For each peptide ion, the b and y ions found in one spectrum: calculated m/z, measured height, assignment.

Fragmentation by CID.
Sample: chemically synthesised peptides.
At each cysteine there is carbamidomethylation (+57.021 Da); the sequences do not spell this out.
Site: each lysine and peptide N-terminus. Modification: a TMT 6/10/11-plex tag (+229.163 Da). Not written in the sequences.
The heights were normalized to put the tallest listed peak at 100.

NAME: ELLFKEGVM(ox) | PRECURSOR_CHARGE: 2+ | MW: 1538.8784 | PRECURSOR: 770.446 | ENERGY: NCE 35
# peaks
1) 359.213   12 "b1"
2) 472.297   12 "b2"
3) 545.357   14 "b5²⁺"
4) 585.381   15 "b3"
5) 609.879   33 "b6²⁺"
6) 638.389   31 "b7²⁺"
7) 687.924   100 "b8²⁺"
8) 732.449   8 "b4"
9) 808.444   6 "y5"
10) 955.512   12 "y6"
11) 1068.596   7 "y7"
12) 1089.707   4 "b5"
13) 1181.680   8 "y8"
14) 1218.750   2 "b6"
15) 1374.840   2 "b8"

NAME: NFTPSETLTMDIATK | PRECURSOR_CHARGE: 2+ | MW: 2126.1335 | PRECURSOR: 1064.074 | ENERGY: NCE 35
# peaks
1) 344.213   19 "b1"
2) 376.276   15 "y1"
3) 477.323   23 "y2"
4) 491.282   33 "b2"
5) 504.783   2 "y7²⁺"
6) 548.361   40 "y3"
7) 592.329   62 "b3"
8) 661.445   71 "y4"
9) 689.382   1 "b4"
10) 768.413   2 "y12²⁺"
11) 776.414   28 "b5"
12) 818.937   1 "y13²⁺"
13) 892.471   1 "y14²⁺"
14) 905.457   41 "b6"
15) 907.512   19 "y6"
16) 1006.504   16 "b7"
17) 1008.560   30 "y7"
18) 1119.588   14 "b8"
19) 1121.644   16 "y8"
20) 1220.636   9 "b9"
21) 1222.691   46 "y9"
22) 1351.677   9 "b10"
23) 1438.766   6 "y11"
24) 1466.703   58 "b11"
25) 1535.819   100 "y12"
26) 1579.787   13 "b12"
27) 1636.866   18 "y13"
28) 1650.825   11 "b13"
29) 1751.872   6 "b14"
30) 1783.935   9 "y14"

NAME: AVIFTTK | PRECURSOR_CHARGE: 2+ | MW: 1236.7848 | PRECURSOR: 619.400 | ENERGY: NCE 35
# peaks
1) 301.207   54 "b1"
2) 376.276   21 "y1"
3) 400.276   81 "b2"
4) 477.323   30 "y2"
5) 513.360   71 "b3"
6) 578.371   50 "y3"
7) 660.428   33 "b4"
8) 725.440   100 "y4"
9) 761.476   19 "b5"
10) 838.524   90 "y5"
11) 862.524   8 "b6"
12) 937.592   46 "y6"

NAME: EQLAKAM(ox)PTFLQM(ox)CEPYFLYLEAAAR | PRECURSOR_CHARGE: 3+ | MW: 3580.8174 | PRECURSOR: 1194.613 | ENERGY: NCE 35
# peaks
1) 388.230   7 "y4"
2) 514.829   7 "b5²⁺"
3) 517.273   7 "y5"
4) 550.347   7 "b6²⁺"
5) 600.355   7 "b3"
6) 623.865   20 "b7²⁺"
7) 630.357   13 "y6"
8) 722.915   13 "b9²⁺"
9) 793.420   20 "y7"
10) 796.450   20 "b10²⁺"
11) 852.992   27 "b11²⁺"
12) 906.504   13 "y8"
13) 917.021   20 "b12²⁺"
14) 939.432   7 "y15²⁺"
15) 990.539   20 "b13²⁺"
16) 995.974   7 "y16²⁺"
17) 1028.651   13 "b5"
18) 1053.573   13 "y9"
19) 1070.554   7 "b14²⁺"
20) 1099.688   20 "b6"
21) 1120.032   13 "y18²⁺"
22) 1135.075   60 "b15²⁺"
23) 1168.558   33 "y19²⁺"
24) 1183.602   7 "b16²⁺"
25) 1216.636   7 "y10"
26) 1246.723   27 "b7"
27) 1265.133   7 "b17²⁺"
28) 1313.689   100 "y11"
29) 1338.667   13 "b18²⁺"
30) 1395.209   7 "b19²⁺"
31) 1442.731   27 "y12"
32) 1444.823   13 "b9"
33) 1456.223   13 "y22²⁺"
34) 1476.741   13 "b20²⁺"
35) 1491.742   7 "y23²⁺"
36) 1548.284   7 "y24²⁺"
37) 1591.892   7 "b10"
38) 1597.804   20 "b22²⁺"
39) 1602.762   40 "y13"
40) 1633.323   13 "b23²⁺"
41) 1668.842   7 "b24²⁺"
42) 1704.360   13 "b25²⁺"
43) 1704.976   20 "b11"
44) 1749.797   13 "y14"
45) 1833.034   7 "b12"
46) 1877.856   13 "y15"